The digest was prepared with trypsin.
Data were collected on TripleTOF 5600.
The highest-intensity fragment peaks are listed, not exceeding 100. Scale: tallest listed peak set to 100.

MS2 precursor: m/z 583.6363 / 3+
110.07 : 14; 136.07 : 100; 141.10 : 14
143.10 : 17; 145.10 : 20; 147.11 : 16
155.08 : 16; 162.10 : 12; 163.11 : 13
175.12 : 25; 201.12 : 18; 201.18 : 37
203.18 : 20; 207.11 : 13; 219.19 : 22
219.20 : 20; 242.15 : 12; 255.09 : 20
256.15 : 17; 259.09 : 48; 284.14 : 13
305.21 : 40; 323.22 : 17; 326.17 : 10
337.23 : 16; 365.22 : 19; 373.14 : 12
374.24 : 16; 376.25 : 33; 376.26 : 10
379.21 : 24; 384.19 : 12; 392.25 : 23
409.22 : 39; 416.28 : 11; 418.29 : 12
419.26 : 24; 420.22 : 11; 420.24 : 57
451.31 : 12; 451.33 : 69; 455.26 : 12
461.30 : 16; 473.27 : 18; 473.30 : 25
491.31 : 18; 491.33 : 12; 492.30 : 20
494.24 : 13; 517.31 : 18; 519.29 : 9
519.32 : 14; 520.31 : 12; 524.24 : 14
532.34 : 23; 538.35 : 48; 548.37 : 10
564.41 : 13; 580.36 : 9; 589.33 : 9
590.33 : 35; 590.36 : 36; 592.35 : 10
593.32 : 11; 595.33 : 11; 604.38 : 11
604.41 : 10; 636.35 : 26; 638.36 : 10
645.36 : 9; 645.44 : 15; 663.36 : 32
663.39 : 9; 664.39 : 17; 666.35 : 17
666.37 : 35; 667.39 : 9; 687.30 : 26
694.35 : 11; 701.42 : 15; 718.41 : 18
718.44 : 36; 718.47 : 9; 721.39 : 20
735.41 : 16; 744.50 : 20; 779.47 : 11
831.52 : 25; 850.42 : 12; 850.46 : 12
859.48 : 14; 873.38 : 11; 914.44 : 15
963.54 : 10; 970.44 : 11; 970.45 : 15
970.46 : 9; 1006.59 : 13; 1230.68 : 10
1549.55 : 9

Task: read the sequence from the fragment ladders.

The neutral mass of the precursor (m/z 583.6363, 3+) is 1747.887 Da.

y fragments, read from the C-terminus, starting with one water and one proton (19.018):
y1 175.12: +156.10 = R
y3 409.22: +234.10 = a gap that fits A + Y, or F + S, or H + P (order open)
y4 524.24: +115.02 = tentatively D
y5 687.30: +163.06 = Y
y6 873.38: +186.08 = W
y7 970.44: +97.06 = P
Delta (MH+ - last y): 778.45 = unidentified residues

b-ion ladder, read starting at the N-terminus, from a single proton (1.007):
b1 420.24: +419.23 = D with the terminal +304.21
b2 519.32: +99.08 = V
b3 666.37: +147.05 = F

Joining the ladders at b 666.37 and y 970.44: 113.09 = L/I

Putting the steps together: [+304.2054]-DVFLPWY<115.02><234.10>R. This is not a full sequence. Any L could be I.

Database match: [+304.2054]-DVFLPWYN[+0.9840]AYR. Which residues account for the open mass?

- N[+0.9840]: calculated 115.027, observed 115.02
- AY: calculated 234.100, observed 234.10
Total: 1747.888 Da calculated, 1747.887 Da from the precursor.

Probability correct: 0.99
Interpreted peaks: 175.12 -> y1 | 409.22 -> y3 | 524.24 -> y4 | 687.30 -> y5 | 873.38 -> y6 | 970.44 -> y7 | 420.24 -> b1 | 519.32 -> b2 | 666.37 -> b3 | 779.47 -> b4 | 392.25 -> a1 | 491.31 -> a2 | 136.07 -> imm. Y